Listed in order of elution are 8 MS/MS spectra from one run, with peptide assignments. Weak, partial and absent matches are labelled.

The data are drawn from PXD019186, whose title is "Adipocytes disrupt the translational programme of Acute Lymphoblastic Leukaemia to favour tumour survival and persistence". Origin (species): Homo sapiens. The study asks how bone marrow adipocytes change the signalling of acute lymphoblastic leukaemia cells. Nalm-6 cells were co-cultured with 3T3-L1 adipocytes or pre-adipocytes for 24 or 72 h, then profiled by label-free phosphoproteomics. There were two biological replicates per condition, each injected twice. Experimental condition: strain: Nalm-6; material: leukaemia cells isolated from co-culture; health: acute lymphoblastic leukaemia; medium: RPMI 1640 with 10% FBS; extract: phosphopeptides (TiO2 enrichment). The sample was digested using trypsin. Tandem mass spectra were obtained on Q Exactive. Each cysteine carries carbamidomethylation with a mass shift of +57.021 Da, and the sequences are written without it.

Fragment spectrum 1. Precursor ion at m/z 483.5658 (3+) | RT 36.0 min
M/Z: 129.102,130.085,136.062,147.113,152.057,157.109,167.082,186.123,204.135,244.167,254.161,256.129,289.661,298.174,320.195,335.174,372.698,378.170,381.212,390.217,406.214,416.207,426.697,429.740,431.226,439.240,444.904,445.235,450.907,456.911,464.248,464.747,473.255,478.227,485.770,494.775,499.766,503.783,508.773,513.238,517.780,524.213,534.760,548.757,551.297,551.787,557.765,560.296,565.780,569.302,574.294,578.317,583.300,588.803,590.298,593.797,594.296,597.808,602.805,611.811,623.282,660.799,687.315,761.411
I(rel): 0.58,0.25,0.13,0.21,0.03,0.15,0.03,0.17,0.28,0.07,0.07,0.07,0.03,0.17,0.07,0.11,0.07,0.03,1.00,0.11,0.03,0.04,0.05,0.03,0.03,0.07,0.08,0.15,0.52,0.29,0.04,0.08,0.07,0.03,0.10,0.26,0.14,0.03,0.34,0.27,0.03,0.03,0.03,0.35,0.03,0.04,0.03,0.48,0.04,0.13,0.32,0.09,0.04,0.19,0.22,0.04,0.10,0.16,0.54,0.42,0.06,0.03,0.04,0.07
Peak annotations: 147.113 (y1 +K), 204.135 (y2 +G), 335.174 (y3 +M), 406.214 (y4 +A), 590.298 (y6 +PS), 254.161 (b2 +RP), 439.240 (b5 +AGG), 298.174 (b6++ +R), 557.765 (b11++), 623.282 (b12++ +M), 129.102 (y1-H2O), 130.085 (y1-NH3), 186.123 (y2-H2O), 597.808 (y13-H3PO4++), 578.317 (b6-NH3), 289.661 (b6-NH3++), 761.411 (b8-H3PO4), 381.212 (b8-H3PO4++), 429.740 (b9-H3PO4++), 473.255 (b10-H3PO4++), 513.238 (b10-H2O++), 508.773 (b11-H3PO4++), 548.757 (b11-H2O++), 574.294 (b12-H3PO4++), 602.805 (b13-H3PO4++), 450.907 (p-H3PO4+++), 256.129 (internal PSA)
Peptide call: RPAGGRPS(+79.97)PSAMGK
Estimated confidence: very strong
Competing matches: none

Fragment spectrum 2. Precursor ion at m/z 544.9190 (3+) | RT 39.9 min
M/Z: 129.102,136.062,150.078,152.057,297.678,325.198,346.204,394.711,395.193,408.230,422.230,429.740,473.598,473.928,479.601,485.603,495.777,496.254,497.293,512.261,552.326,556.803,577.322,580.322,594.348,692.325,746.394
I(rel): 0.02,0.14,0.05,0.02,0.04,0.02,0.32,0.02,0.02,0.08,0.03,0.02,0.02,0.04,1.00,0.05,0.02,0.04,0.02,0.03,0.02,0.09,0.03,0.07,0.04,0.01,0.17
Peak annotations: 692.325 (y5), 395.193 (y6++ +P), 325.198 (b3 +APR), 580.322 (b6 +PSA), 497.293 (y4-H3PO4), 594.348 (y5-H3PO4), 297.678 (y5-H3PO4++), 346.204 (y6-H3PO4++), 746.394 (b8-H3PO4), 422.230 (b9-H3PO4++), 552.326 (a6), 512.261 (p-H3PO4+++)
Peptide call: APRPSAPS(+79.97)PPPRS(+79.97)R
Estimated confidence: strong
Competing matches: none

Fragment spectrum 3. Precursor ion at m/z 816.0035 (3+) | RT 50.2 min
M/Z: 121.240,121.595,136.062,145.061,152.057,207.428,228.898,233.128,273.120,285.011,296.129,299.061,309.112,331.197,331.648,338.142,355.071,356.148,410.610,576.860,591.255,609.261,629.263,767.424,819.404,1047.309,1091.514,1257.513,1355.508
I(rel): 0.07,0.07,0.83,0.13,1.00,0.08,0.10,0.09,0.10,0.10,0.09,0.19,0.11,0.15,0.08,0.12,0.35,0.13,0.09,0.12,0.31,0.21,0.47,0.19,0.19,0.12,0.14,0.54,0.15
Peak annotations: 331.197 (y3 +PSK), 1355.508 (y12), 338.142 (b3 +HEA), 609.261 (b6 +PSS), 819.404 (b8 +PI), 1091.514 (b11 +SGQ), 1257.513 (y12-H3PO4), 629.263 (y12-H3PO4++), 591.255 (b6-H2O), 296.129 (b6-H2O++), 273.120 (internal SGQ)
Peptide call: HEAPSSPISGQPCGDDQNAS(+79.97)PSK
Estimated confidence: weak
Competing matches: none

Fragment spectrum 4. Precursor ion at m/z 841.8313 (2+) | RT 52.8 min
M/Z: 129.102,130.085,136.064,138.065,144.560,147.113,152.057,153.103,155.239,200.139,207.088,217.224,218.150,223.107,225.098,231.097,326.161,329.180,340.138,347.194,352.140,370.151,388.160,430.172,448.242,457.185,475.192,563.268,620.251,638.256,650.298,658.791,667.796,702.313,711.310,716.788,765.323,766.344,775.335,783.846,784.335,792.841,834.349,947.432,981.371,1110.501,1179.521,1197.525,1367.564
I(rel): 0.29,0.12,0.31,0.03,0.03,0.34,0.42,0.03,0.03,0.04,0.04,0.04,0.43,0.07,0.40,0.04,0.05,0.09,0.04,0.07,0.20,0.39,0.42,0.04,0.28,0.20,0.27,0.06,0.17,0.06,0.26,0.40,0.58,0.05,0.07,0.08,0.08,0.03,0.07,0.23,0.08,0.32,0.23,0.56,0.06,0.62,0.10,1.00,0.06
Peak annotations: 147.113 (y1 +K), 218.150 (y2 +A), 347.194 (y3 +E), 448.242 (y4 +T), 563.268 (y5 +D), 650.298 (y6 +S), 765.323 (y7 +D), 716.788 (y12++), 388.160 (b3 +YSH), 475.192 (b4 +S), 638.256 (b5 +Y), 129.102 (y1-H2O), 130.085 (y1-NH3), 200.139 (y2-H2O), 329.180 (y3-H2O), 834.349 (y8-H3PO4), 947.432 (y9-H3PO4), 1110.501 (y10-H3PO4), 1197.525 (y11-H3PO4), 667.796 (y12-H3PO4++), 711.310 (y13-H3PO4++), 370.151 (b3-H2O), 457.185 (b4-H2O), 620.251 (b5-H2O), 223.107 (a2), 792.841 (p-H3PO4++), 207.088 (internal SH-H2O), 225.098 (internal SH), 231.097 (internal TE)
Peptide call: YSHSYLS(+79.97)DSDTEAK
Estimated confidence: very strong
Competing matches: none

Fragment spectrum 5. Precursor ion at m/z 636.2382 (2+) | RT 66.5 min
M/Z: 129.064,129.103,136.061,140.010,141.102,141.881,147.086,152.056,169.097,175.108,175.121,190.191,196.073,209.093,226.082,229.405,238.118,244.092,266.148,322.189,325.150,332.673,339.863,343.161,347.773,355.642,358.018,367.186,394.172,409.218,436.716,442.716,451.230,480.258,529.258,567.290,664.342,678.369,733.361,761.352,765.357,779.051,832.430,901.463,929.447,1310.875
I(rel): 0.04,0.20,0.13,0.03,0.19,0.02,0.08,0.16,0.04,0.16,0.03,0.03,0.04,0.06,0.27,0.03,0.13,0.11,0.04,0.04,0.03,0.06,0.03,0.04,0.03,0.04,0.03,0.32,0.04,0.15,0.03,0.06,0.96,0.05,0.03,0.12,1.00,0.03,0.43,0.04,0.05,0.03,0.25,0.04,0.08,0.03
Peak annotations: 175.121 (y1 +R), 322.189 (y2 +F), 409.218 (y3 +S), 480.258 (y4 +A), 567.290 (y5 +S), 664.342 (y6 +P), 332.673 (y6++), 733.361 (y7-H3PO4), 367.186 (y7-H3PO4++), 832.430 (y8-H3PO4), 244.092 (b3-H3PO4), 343.161 (b4-H3PO4)
Peptide call: SS(+79.97)SVS(+79.97)PSASFR
Estimated confidence: weak
Competing matches: S(+79.97)SSVS(+79.97)PSASFR (very weak); SSS(+79.97)VS(+79.97)PSASFR (very weak)

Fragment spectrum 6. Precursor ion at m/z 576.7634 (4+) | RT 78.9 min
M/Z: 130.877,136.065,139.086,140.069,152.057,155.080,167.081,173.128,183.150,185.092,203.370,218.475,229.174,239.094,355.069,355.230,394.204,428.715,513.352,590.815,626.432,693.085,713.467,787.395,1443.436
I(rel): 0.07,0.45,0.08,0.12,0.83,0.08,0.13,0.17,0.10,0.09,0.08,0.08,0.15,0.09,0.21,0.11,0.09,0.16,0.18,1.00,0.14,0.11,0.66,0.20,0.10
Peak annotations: 513.352 (y4), 626.432 (y5 +L), 713.467 (y6 +S)
Peptide call: ETADS(+79.97)HENNMDGPISLIRPK
Estimated confidence: very weak
Competing matches: ET(+79.97)ADSHENNMDGPISLIRPK (very weak)

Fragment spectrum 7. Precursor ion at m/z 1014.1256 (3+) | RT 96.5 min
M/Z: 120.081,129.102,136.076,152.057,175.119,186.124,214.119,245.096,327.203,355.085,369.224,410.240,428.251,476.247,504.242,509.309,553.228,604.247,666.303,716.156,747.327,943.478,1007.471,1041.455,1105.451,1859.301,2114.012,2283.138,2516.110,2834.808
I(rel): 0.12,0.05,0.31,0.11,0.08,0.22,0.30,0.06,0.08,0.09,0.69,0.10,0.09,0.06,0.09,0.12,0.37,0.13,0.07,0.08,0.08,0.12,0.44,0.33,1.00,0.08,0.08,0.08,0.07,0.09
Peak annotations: 175.119 (y1 +R), 369.224 (y3 +PP), 1105.451 (y9), 553.228 (y9++), 214.119 (b2 +NV), 327.203 (b3 +L), 428.251 (b4 +T), 1007.471 (y9-H3PO4), 1041.455 (y9-CH4SO), 504.242 (y9-H3PO4++), 410.240 (b4-H2O), 509.309 (b5-H2O), 186.124 (a2), 245.096 (internal PM(+15.99)), 136.076 (imm(Y))
Peptide call: NVLTVGSVSSEELDENYVPM(+15.99)NPNS(+79.97)PPR
Estimated confidence: strong
Competing matches: none

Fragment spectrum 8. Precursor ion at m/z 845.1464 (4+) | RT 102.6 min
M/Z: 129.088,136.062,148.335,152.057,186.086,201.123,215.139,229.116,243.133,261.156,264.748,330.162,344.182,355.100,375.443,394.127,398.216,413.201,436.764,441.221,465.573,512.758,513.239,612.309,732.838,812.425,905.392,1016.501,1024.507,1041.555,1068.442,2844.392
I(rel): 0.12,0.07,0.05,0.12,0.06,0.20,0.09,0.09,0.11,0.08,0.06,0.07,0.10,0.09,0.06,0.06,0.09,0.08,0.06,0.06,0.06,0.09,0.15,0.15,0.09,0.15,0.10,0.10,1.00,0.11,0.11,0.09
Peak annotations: 261.156 (y2 +NK), 398.216 (y3 +H), 513.239 (y4 +D), 612.309 (y5 +V), 812.425 (y7 +SL), 1024.507 (y9 +PD), 512.758 (y9++), 1068.442 (y18++), 243.133 (b2 +IE), 344.182 (b3 +T), 732.838 (y13-H3PO4++), 905.392 (y16-H3PO4++), 413.201 (b4-H2O), 215.139 (a2), 186.086 (internal GQ), 201.123 (internal SI), 229.116 (internal ID)
Peptide call: IETSIGQSTVIIDLTEDS(+79.97)NEQPDSLVDHNK
Estimated confidence: strong
Competing matches: IETSIGQSTVIIDLT(+79.97)EDSNEQPDSLVDHNK (very weak)